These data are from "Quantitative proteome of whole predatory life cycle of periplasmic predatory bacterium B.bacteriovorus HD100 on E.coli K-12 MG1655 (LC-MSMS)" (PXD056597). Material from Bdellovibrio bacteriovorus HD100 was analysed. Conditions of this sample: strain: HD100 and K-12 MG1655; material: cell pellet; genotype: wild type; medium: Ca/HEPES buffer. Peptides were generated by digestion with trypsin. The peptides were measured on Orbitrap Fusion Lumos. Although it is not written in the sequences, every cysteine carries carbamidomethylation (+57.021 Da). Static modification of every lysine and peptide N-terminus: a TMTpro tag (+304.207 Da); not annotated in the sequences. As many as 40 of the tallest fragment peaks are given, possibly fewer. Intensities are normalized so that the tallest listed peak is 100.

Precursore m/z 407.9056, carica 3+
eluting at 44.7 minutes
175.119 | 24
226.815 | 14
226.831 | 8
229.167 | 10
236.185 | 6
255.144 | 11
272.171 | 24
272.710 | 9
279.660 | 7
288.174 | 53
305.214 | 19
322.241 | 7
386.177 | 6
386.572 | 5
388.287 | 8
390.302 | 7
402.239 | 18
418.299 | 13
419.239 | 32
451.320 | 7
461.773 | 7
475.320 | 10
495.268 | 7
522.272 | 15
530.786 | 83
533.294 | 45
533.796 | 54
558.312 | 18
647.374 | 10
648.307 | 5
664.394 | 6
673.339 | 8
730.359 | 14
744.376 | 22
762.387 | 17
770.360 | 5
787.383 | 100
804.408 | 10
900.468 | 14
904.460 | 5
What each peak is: 175.119 = y1, 272.171 = y2, 419.239 = y3, 288.174 = y4^2, 804.408 = y7, 418.299 = b1, 475.320 = b2, 647.374 = b4, 402.239 = b5^2, 255.144 = y2-17, 558.312 = y4-17, 279.660 = y4-17^2, 673.339 = y5-17, 730.359 = y6-17, 787.383 = y7-17, 390.302 = a1, 386.177 = internal-GGDR, 305.214 = tag ion
Possible peptides: {"IGGDRFPR": 0.99}
Chemical formula: C48[13C]7H89N15[15N]2O14; Calculated mass: 1220.6950 Da; Error: -0.1 ppm; Explained intensity: 52%; Backbone bonds with an ion: 6 of 7; Protein: Fumarate hydratase class II (fumC, Q6MNE0); Protein positions: 38-45; Organism: Bdellovibrio bacteriovorus; Measured neutral mass: 1220.695 Da